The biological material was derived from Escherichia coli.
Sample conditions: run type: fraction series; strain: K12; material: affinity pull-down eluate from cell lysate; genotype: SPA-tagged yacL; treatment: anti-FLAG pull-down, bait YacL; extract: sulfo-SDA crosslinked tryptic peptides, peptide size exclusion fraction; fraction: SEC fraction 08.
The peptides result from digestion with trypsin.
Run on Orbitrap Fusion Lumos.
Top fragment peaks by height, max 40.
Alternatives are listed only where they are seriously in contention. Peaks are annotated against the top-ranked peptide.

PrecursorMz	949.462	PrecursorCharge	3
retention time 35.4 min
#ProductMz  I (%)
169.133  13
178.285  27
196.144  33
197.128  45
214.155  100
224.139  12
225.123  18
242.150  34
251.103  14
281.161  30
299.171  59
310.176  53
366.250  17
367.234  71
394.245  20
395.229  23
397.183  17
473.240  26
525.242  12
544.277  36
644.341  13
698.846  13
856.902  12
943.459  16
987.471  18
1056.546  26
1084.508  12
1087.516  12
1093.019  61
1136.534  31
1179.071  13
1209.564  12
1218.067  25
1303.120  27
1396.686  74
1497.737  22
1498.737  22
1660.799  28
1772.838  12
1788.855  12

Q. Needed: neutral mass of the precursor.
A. Applying (m/z − 1.00728) × 3 yields 2845.364 Da.

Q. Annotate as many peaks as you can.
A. 310.176 (y2 +YK) | 473.240 (y3 +Y) | 544.277 (y4 +A) | 1056.546 (y8) | 1396.686 (y11 +PQD) | 698.846 (y11++) | 1497.737 (y12 +T) | 1660.799 (y13 +Y) | 1788.855 (y14 +Q) | 987.471 (y16++ +GQ) | 1093.019 (y18++ +PN) | 1136.534 (y19++ +S) | 1218.067 (y20++ +Y) | 1303.120 (y22++ +GI) | 242.150 (b2 +QI) | 299.171 (b3 +G) | 1084.508 (y18-NH3++) | 1209.564 (y20-NH3++) | 224.139 (b2-H2O) | 225.123 (b2-NH3) | 281.161 (b3-H2O) | 394.245 (b4-H2O) | 395.229 (b4-NH3) | 644.341 (b6-H2O) | 1772.838 (b16-H2O) | 1179.071 (b21-NH3++) | 214.155 (a2) | 943.459 (prec-H2O+++) | 251.103 (YS internal) | 397.183 (PNGQ internal) | 525.242 (PNGQQ internal) | 1498.737 (y12 iso1)

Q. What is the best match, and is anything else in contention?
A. {"QIGIYSPNGQQYTPQDREQVAYYK": "confident, 99%"}

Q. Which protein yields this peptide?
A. Pyruvate dehydrogenase E1 component (aceE, P0AFG9), residues 535 to 558.

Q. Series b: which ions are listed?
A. b2 and b3.

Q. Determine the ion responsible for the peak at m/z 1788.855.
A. Identity of m/z 1788.855: y14 - the last 14 residues (QYTPQDREQVAYYK), charge 1+.

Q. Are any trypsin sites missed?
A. 1, C-terminal to R17.